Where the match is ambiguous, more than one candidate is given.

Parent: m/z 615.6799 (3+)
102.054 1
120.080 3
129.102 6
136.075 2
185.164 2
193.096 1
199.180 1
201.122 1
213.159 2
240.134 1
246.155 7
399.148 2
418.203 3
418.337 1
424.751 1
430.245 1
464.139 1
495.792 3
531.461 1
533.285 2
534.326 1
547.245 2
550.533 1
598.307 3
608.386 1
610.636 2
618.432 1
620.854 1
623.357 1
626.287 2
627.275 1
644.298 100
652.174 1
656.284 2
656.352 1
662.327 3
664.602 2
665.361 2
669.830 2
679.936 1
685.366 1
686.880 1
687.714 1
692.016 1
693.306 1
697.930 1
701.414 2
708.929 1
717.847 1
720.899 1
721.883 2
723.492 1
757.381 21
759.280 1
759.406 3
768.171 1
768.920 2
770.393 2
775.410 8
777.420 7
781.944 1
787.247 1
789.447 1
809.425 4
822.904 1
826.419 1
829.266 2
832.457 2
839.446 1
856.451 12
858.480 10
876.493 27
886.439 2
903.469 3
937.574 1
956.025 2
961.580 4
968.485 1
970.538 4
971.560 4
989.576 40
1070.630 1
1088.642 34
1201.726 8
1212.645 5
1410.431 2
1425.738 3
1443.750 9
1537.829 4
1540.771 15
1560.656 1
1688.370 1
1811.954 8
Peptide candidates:
  GPLHGTITVLVIPEGDAR, probability 99%
Molecular formula: C82H137N23O25
Bonds covered: 9 of 17
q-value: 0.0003
Observed mass: 1844.018 Da
Annotated peaks: 102.054 is E immonium | 185.164 is int VL-CO | 201.122 is int TV | 213.159 is int VL | 246.155 is y2 | 399.148 is int PEGD | 418.203 is y4 | 547.245 is y5 | 626.287 is y6-H2O | 627.275 is y6-NH3 | 644.298 is y6 | 720.899 is y14^2 | 757.381 is y7 | 759.406 is b8-H2O | 777.420 is b8 | 856.451 is y8 | 858.480 is b9-H2O | 876.493 is b9 | 961.580 is a10 | 971.560 is b10-H2O | 989.576 is b10 | 1070.630 is b11-H2O | 1088.642 is b11 | 1201.726 is b12

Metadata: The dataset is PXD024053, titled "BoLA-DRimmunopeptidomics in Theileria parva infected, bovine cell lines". Source species: Bos taurus. Immunopeptidomics of Theileria parva-infected bovine lymphocyte cell lines with defined BoLA genotypes, to identify parasite peptides presented by BoLA-I and BoLA-DR as candidate T-cell antigens. These runs hold BoLA-DR (ILA-21) eluted peptides from individual cell lines, split into pooled odd and even HPLC fractions. The peptides were measured without protease digestion.